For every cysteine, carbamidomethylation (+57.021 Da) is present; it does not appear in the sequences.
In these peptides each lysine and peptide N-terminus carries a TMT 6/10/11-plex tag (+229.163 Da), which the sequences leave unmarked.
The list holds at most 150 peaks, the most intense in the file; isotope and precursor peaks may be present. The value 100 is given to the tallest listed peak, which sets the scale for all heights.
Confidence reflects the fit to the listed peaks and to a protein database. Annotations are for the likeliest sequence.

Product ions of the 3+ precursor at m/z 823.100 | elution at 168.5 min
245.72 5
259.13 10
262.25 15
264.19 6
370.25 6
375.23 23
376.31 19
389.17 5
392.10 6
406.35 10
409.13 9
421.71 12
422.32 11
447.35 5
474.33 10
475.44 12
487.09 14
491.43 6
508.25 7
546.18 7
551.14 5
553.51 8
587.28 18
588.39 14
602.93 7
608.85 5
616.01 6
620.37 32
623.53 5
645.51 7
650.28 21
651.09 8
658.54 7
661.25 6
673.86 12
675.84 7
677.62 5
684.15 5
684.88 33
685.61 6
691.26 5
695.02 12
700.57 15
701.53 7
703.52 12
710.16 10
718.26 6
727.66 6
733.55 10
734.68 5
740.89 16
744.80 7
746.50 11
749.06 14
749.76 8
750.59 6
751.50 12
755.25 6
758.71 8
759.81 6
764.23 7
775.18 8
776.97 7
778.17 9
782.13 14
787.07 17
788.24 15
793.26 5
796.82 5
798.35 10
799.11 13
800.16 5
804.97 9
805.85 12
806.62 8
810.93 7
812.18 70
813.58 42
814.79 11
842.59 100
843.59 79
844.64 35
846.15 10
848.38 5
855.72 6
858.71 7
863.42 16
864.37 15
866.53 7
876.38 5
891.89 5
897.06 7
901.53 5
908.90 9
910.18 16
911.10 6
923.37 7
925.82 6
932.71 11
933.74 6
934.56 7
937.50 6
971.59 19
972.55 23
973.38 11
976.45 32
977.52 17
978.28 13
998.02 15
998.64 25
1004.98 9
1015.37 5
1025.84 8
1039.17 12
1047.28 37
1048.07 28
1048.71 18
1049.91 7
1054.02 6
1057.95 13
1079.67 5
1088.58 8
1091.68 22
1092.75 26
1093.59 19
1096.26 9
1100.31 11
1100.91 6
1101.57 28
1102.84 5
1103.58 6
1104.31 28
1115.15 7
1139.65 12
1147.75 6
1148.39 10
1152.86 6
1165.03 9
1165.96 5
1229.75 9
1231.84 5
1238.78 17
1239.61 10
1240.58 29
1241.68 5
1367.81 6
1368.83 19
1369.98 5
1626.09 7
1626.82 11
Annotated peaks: 262.25: y2; 375.23: y3; 474.33: y4; 658.54: y6; 842.59: y8; 971.59: y9; 1229.75: y11; 746.50: y13(2+); 998.64: y17(2+); 700.57: b4; 863.42: b5; 976.45: b6; 1091.68: b7; 1238.78: b8; 1367.81: b9; 749.06: b10(2+); 813.58: b11(2+); 1047.28: b16(2+); 1103.58: b17(2+); 587.28: b3 or y5; 701.53: b4 13C; 977.52: b6 13C; 1239.61: b8 13C
ID: LEDLYLDFEEEPSALVLSR
Confidence: 99%
Mods: only the fixed ones
Chemical formula: C109[13C]4H176N23[15N]O37
Monoisotopic mass: 2466.2733 Da
Matched intensity: 25%
Bonds covered: 13 of 18
Precursor neutral mass: 2466.278 Da
Residues the ladder does not order: L1-E2, D3-L4, P12-S13, A14-L15, S18-R19

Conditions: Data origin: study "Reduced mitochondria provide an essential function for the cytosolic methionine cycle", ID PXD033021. This one is from Paratrimastix pyriformis. Conditions of this sample: material: cells; tmt channels: differential centrifugation subcellular fractions (LOPIT). Digestion: trypsin. Which instrument and fragmentation? Orbitrap Fusion and CID. Expect fragment mass errors of up to 0.5 m/z.